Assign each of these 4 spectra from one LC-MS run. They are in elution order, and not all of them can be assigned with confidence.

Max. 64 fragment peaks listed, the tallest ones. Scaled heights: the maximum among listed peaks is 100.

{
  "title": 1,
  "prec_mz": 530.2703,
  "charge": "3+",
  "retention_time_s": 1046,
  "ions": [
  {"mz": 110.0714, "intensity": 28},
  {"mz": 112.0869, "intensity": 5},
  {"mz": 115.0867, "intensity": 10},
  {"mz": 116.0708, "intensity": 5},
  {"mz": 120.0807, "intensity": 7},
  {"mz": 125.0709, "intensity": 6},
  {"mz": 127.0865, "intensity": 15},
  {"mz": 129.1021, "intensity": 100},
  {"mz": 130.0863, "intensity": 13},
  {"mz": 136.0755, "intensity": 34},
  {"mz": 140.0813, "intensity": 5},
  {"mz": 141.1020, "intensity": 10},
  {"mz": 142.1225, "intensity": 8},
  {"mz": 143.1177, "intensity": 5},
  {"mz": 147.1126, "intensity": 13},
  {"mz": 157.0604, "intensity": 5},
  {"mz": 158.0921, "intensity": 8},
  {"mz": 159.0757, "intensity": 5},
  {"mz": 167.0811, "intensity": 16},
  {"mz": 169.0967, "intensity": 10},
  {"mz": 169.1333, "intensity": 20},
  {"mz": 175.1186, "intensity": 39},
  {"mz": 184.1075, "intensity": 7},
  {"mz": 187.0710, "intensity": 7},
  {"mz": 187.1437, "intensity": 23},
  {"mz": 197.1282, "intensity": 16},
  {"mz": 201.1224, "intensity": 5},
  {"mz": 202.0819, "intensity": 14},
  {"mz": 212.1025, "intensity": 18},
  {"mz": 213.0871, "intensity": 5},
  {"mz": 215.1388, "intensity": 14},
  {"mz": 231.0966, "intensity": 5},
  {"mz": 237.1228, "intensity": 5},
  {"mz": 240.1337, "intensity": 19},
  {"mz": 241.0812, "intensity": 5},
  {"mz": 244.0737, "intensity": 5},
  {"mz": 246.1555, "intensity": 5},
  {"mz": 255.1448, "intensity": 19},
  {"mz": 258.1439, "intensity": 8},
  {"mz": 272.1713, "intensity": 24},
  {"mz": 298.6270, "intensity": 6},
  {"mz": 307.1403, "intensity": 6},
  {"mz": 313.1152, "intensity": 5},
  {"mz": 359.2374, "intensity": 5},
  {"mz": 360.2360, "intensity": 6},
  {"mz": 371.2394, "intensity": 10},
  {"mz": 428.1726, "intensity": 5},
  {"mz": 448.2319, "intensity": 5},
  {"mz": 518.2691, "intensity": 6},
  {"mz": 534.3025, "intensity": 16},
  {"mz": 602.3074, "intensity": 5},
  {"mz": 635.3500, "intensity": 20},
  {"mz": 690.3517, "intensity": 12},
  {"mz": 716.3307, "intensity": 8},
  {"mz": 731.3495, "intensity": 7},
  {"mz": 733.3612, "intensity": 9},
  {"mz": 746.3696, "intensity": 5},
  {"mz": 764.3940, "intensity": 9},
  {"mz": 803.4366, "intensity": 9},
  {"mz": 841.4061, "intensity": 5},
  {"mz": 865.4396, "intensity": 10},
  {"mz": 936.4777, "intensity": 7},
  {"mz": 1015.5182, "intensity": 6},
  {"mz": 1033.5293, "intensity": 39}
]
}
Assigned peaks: {"y1": 175.1186, "y2": 272.1713, "y3": 371.2394, "y4": 534.3025, "y5": 635.3500, "y6": 764.3940, "y7": 865.4396, "y8": 936.4777, "y9": 1033.5293, "y13(2+)": 746.3696, "b2": 212.1025, "b4": 428.1726, "y1-NH3": 158.0921, "y2-NH3": 255.1448, "y9-H2O": 1015.5182, "a2": 184.1075, "imm R-NH3": 112.0869, "imm Y": 136.0755}
First choice: PNSEKPATETYVPR - 99%
Mods: none

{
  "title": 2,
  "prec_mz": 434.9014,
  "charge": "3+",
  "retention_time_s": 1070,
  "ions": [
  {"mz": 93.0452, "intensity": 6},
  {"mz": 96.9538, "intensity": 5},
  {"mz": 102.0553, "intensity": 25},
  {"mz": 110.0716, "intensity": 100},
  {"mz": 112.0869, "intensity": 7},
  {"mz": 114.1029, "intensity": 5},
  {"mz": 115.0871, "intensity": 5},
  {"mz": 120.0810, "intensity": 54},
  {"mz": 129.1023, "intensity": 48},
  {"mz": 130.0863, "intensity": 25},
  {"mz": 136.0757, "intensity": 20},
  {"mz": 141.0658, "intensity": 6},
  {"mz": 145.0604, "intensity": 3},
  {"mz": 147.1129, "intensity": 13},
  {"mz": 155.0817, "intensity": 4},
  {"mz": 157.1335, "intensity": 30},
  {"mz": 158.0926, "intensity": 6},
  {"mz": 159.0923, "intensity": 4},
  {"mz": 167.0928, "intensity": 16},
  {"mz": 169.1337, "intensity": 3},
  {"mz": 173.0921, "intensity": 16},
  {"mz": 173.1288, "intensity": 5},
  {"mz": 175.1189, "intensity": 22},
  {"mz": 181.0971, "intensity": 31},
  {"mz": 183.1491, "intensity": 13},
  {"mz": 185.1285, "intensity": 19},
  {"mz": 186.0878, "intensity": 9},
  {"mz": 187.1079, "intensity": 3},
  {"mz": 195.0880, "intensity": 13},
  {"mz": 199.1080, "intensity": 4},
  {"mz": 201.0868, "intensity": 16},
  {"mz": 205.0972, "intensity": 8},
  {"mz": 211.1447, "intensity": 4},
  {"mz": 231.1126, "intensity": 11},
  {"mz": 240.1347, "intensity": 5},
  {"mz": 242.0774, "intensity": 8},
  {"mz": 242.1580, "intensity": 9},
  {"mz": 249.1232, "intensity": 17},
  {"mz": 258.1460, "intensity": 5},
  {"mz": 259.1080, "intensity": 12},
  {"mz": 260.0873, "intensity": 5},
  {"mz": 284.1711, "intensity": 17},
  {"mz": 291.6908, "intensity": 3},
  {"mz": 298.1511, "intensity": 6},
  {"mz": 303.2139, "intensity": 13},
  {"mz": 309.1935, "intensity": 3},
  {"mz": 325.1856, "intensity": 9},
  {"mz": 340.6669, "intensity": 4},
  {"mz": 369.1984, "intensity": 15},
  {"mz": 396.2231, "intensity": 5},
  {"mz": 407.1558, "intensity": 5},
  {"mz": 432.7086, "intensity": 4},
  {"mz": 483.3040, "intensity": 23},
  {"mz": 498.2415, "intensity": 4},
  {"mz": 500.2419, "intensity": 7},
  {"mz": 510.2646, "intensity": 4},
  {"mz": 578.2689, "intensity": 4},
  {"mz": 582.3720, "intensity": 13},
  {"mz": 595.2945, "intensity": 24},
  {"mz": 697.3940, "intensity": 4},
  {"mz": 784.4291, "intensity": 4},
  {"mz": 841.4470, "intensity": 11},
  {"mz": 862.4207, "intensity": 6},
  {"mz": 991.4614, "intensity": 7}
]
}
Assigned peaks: {"y1": 175.1189, "y2": 369.1984, "y3": 498.2415, "y4": 595.2945, "y4(2+)": 298.1511, "y1-NH3": 158.0926, "y4-NH3": 578.2689, "y7-NH3": 862.4207, "a2": 169.1337, "int PLN": 325.1856, "int PLNA": 396.2231, "int PLNAN": 510.2646, "imm E": 102.0553, "imm H": 110.0716, "imm R-NH3": 112.0869}
First choice: VPLNANVPEH[Carbamidomethyl]R - 40% / none of these - 60%

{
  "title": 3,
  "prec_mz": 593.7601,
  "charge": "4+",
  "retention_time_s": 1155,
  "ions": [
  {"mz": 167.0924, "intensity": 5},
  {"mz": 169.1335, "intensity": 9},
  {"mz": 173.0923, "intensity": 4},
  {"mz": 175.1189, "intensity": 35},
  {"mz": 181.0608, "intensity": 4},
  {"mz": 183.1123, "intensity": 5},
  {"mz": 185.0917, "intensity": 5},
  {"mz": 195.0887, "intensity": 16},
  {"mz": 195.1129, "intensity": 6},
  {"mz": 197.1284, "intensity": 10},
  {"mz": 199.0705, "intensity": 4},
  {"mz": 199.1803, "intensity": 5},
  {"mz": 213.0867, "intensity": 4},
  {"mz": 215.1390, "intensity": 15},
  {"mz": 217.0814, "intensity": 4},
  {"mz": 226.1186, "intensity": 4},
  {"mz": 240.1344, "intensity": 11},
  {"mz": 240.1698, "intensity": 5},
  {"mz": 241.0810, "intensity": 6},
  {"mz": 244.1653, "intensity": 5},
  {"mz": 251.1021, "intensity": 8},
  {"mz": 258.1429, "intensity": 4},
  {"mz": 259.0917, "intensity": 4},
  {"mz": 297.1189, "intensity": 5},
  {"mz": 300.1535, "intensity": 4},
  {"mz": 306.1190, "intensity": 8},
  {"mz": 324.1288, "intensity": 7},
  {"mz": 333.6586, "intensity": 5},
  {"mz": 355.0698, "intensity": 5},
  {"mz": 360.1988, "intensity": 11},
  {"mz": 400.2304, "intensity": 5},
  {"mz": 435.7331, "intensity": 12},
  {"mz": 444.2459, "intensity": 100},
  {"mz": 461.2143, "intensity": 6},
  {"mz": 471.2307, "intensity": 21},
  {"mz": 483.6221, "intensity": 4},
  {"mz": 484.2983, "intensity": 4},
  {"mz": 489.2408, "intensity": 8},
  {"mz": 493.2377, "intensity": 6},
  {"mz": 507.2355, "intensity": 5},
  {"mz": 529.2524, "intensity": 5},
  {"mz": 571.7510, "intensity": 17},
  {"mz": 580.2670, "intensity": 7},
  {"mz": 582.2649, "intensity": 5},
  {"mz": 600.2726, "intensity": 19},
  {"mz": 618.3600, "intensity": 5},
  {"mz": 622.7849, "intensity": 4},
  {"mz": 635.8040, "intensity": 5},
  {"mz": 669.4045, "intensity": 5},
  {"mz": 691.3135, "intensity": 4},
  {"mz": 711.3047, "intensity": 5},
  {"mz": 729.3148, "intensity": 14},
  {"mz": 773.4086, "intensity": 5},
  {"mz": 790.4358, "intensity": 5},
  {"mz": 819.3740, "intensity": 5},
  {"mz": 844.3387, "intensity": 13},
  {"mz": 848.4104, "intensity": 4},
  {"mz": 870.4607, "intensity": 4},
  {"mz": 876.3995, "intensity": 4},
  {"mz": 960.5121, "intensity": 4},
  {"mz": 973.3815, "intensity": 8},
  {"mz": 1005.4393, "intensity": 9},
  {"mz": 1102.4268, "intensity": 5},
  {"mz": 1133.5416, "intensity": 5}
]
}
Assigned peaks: nothing assigned
First choice: no reliable match

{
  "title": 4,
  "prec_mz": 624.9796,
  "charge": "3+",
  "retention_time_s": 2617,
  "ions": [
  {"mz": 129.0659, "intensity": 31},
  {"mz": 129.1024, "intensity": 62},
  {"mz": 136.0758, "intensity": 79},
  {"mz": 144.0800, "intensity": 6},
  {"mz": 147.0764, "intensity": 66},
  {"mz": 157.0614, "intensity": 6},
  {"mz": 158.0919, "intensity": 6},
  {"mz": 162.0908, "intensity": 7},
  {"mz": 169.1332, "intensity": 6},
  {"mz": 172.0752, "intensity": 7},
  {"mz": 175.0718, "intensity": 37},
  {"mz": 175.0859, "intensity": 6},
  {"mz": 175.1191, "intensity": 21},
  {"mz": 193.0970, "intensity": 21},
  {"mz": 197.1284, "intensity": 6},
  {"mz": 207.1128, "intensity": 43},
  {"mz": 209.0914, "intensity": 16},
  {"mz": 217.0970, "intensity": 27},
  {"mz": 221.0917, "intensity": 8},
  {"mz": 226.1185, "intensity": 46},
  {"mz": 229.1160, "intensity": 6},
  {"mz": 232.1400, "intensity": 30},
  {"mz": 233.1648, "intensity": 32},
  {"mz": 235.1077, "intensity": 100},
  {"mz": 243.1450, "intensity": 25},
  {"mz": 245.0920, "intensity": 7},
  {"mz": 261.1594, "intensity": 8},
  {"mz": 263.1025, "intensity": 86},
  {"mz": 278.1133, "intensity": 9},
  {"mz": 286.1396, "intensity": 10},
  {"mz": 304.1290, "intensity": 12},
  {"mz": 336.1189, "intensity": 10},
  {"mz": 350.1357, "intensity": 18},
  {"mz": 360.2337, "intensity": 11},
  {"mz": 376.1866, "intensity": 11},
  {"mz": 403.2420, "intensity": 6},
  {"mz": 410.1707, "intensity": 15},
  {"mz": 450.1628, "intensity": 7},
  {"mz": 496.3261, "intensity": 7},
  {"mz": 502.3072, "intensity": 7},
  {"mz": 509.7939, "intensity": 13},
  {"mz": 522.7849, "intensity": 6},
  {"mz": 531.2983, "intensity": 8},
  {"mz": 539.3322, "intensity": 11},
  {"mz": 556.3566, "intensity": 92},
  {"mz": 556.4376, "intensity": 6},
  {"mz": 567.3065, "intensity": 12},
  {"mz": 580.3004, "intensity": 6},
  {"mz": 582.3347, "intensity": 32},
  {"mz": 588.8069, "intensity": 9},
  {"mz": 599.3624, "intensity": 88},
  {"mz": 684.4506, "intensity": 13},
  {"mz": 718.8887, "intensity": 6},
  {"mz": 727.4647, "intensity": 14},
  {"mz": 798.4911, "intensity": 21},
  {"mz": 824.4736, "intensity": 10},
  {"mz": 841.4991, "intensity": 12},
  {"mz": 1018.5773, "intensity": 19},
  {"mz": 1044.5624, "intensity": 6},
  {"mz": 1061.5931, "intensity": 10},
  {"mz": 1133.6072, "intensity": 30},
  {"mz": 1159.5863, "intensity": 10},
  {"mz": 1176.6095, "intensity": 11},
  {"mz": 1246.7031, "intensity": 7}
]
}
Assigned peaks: {"y1": 175.1191, "y2": 232.1400, "y3": 403.2420, "y4": 502.3072, "y5": 599.3624, "y6": 727.4647, "y7": 841.4991, "y9": 1061.5931, "y9(2+)": 531.2983, "y10": 1176.6095, "y10(2+)": 588.8069, "y12(2+)": 718.8887, "b2": 175.0718, "y1-NH3": 158.0919, "y4-NH3(2+)": 243.1450, "y5-NH3": 582.3347, "y7-NH3": 824.4736, "y9-NH3": 1044.5624, "y9-NH3(2+)": 522.7849, "y10-NH3": 1159.5863, "y10-NH3(2+)": 580.3004, "b2-H2O": 157.0614, "b3-H2O": 304.1290, "a2": 147.0764, "int IDG": 286.1396, "int DGY": 336.1189, "int SFD": 350.1357, "int DFI": 376.1866, "int FDF": 410.1707, "int DGYN": 450.1628, "int KPVK[Carbamyl]": 496.3261, "imm Y": 136.0758}
First choice: SSFDFIDGYNKPVK[Carbamyl]GR - 80% / SSFDFIDGYNK[Carbamyl]PVKGR - 5% / none of these - 15%
The peaks do not settle the modification site.

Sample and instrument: Peptides were produced with trypsin as the protease. Fragmentation type: HCD.